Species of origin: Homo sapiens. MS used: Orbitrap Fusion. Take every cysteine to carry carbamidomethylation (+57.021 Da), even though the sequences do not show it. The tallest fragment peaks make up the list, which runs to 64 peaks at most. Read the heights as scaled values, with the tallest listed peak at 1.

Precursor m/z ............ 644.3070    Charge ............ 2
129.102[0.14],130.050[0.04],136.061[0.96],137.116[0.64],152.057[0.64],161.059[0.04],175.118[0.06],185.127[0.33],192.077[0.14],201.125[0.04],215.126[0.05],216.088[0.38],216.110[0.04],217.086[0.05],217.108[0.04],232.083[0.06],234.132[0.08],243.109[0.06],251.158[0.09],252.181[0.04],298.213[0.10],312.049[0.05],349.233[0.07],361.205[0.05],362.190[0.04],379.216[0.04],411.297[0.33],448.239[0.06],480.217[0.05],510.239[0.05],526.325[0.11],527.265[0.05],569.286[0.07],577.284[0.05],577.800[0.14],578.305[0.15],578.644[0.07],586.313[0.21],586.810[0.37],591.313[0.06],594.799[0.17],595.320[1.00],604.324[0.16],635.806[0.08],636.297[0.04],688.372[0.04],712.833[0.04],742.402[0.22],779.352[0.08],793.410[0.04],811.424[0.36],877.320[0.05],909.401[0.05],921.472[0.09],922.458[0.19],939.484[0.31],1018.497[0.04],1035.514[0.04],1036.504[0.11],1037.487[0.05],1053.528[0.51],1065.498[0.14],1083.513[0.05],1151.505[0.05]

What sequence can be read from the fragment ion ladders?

The precursor ion at m/z 644.3070 carries charge 2+, so its neutral mass is 1286.599 Da.

y fragments, read from the C-terminus, starting with one water and one proton (19.018):
y1 185.127: +166.109 = R(+10.01)
y2 298.213: +113.086 = L/I
y3 411.297: +113.084 = L/I
y4 526.325: +115.028 = D
y6 742.402: +216.077 = a gap that may be D + T, or E + S (this step gives no order)
y7 909.401: +166.999 = S(+79.97)
y9 1151.505: +242.104 = a gap that may be N + Q (this step gives no order)
Beyond the last y ion, up to the whole peptide (MH+): 136.10 = K(+8.01)

b series from the N-terminal end, starting value H+ (1.007):
b2 251.158: +250.151 = a gap that may be H + L/I (this step gives no order)
b3 379.216: +128.058 = Q
b? 877.320: +498.104 = a gap, left open
Last b ion to MH+ minus water: 392.28 = a gap, left open

From b 251.158, y 1151.505 and the neutral mass: 114.05 = N

That gives K(+8)NQS(ph)(216.077 Da)DLLR(+10); these steps do not settle the rest. Any L could be I.

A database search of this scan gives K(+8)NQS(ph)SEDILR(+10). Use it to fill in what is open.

216.077: SE, 216.075 by calculation
Calculated mass 1286.599 Da; observed 1286.599 Da.

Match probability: 0.95
Fragment ions: prec-H3PO4^2+ (595.32); y9-H3PO4 (1053.53); y7-H3PO4 (811.42); y3 (411.30); y1 (185.13); y8-H3PO4 (939.48); y6 (742.40); y4 (526.33); y2 (298.21); b2 (251.16); b2-NH3 (234.13); b7-H3PO4 (779.35); prec-NH3^2+ (635.81); int NQ (243.11); b4-H3PO4 (448.24); y9 (1151.51); y9-H3PO4^2+ (527.27); b3-H2O (361.21); y7 (909.40); int SE (217.09); b7 (877.32); b3-NH3 (362.19); prec-NH3^2+ isotope (636.30); b3 (379.22)